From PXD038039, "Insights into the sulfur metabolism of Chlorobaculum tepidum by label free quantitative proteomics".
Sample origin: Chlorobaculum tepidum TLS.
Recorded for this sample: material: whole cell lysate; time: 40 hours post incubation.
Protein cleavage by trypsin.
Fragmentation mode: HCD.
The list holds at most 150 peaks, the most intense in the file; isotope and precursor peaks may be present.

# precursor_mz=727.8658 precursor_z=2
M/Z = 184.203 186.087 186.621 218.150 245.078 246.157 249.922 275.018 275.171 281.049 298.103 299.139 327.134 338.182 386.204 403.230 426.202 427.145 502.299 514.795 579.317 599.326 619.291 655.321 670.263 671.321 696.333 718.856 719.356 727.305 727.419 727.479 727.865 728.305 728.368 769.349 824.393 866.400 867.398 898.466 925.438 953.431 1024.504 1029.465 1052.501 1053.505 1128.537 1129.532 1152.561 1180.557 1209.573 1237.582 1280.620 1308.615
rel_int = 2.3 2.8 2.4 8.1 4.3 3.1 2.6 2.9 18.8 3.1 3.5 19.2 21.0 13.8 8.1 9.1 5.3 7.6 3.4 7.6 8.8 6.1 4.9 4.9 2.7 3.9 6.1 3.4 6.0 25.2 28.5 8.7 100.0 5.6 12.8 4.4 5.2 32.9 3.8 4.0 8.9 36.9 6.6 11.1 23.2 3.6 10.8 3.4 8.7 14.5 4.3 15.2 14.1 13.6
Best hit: (-17.03)-QADEIRQEVQGAK
Probability: 99%
Modifications: cyclisation to pyroglutamate on the N-terminus
Formula: C60H99N19O23
Calculated mass: 1453.7161 Da
Intensity explained: 61%
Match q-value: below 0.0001
From protein: OmpA family protein (CT1353, Q8KCR0)
Residues: 84-96
Taxon: Chlorobaculum tepidum
Order not fixed by the main ion series: Q1-D3, I5-R6
Fragment ions:
727.865  p^2
953.431  b8
1052.501  b9
275.171  y3
1237.582  b11
1180.557  b10
1280.620  a12
1308.615  b12
728.368  p^2 M+1
403.230  y4
925.438  a8
579.317  y10^2
1152.561  a10
218.150  y2
386.204  y4-NH3
427.145  b4
514.795  y9^2
1024.504  a9
696.333  b6
719.356  p-NH3^2
824.393  b7
619.291  b11^2
245.078  int(DE)
898.466  y8-NH3
1053.505  b9 M+1
298.103  b3
718.856  p-H2O^2
502.299  y5
186.087  int(QG)